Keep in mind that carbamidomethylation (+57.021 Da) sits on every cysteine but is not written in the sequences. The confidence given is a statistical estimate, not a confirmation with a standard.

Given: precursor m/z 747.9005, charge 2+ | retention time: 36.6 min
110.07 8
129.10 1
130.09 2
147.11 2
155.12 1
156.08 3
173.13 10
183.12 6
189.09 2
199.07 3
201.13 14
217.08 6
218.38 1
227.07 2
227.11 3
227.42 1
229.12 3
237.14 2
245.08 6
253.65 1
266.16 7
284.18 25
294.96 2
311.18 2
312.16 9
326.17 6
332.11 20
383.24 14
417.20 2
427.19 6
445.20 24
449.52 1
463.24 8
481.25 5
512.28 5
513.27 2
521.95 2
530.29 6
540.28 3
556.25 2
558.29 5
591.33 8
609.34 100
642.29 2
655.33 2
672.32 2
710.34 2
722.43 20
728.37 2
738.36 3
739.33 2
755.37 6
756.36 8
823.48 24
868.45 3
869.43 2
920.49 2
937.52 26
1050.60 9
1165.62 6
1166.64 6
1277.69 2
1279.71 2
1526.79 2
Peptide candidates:
  LSEDLNTIPEVHK: 99%
Share of listed intensity explained: 90% | Protein's organism: Homo sapiens | Stretches of unproven order: L1-S2
Fragment annotation: imm(H) (110.07), y1-H2O (129.10), y1-NH3 (130.09), y1 (147.11), a2 (173.13), b2-H2O (183.12), int SE-CO (189.09), int SE-H2O (199.07), b2 (201.13), int SE (217.08), int ED-H2O (227.07), int PE (227.11), int DL (229.12), int VH (237.14), int ED (245.08), y2-H2O (266.16), y2 (284.18), b3-H2O (312.16), int PEV (326.17), int SED (332.11), y3 (383.24), a4 (417.20), b4-H2O (427.19), b4 (445.20), int PEVH (463.24), y4 (512.28), a5 (530.29), b5-H2O (540.28), b5 (558.29), y5-H2O (591.33), y5 (609.34), b6 (672.32), y6 (722.43), b7-H2O (755.37), b7-NH3 (756.36), y7 (823.48), b8-H2O (868.45), b8-NH3 (869.43), y8-NH3 (920.49), y8 (937.52), y9 (1050.60), y10 (1165.62)

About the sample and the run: The biological source of the sample is Homo sapiens. Digestion was done with trypsin. Precursors were fragmented using HCD.